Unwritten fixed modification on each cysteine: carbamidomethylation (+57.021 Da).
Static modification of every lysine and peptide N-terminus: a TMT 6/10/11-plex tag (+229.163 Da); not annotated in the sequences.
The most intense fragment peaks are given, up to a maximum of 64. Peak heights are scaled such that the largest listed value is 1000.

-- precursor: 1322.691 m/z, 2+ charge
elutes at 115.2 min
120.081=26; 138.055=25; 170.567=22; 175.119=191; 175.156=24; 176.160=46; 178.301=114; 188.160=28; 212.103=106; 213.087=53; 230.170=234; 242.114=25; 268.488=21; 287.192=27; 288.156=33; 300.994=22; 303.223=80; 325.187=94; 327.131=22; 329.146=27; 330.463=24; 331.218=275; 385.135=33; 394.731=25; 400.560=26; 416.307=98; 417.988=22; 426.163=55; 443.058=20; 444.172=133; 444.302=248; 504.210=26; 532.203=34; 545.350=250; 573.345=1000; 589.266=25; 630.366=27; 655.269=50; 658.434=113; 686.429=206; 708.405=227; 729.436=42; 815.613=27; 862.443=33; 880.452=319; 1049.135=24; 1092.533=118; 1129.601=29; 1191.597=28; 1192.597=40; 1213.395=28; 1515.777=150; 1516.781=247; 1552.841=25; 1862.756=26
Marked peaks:
immonium F: 120.081
y1: 175.119
internal-PN: 212.103
internal-DP: 213.087
tag ion: 230.170
internal-PGS: 242.114
internal-SSL: 288.156
a1: 303.223
internal-PNI: 325.187
internal-DPN: 327.131
internal-PGSS: 329.146
b1: 331.218
internal-PDGD: 385.135
a2: 416.307
internal-PGSSD: 444.172
b2: 444.302
internal-PDGDF: 532.203
a3: 545.350
b3: 573.345
a4: 658.434
b4: 686.429
y6: 708.405
y8-H2O: 862.443
y8: 880.452
y10: 1092.533
b9: 1129.601
y11: 1191.597
y11 iso1: 1192.597
y14: 1515.777
y14 iso1: 1516.781
b13: 1552.841
Top candidate: TLEIPGSSDPNIVPDGDFSSLVR
P(correct): 90%
Modified residues: only the fixed ones; Matched intensity: 85%; Bond coverage: 10 of 22; Source protein: Complement C4-B (C4b, P01029); Species: Mus musculus; Precursor neutral mass: 2643.367 Da

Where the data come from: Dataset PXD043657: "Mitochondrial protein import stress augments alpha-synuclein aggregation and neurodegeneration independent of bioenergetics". Species sampled: Mus musculus. Conditions of this sample: material: spinal cord, Triton X-100 insoluble fraction; extract: 0.5% Triton X-100 insoluble fraction. Protein digestion was performed with trypsin. The instrument used was Orbitrap Fusion Lumos.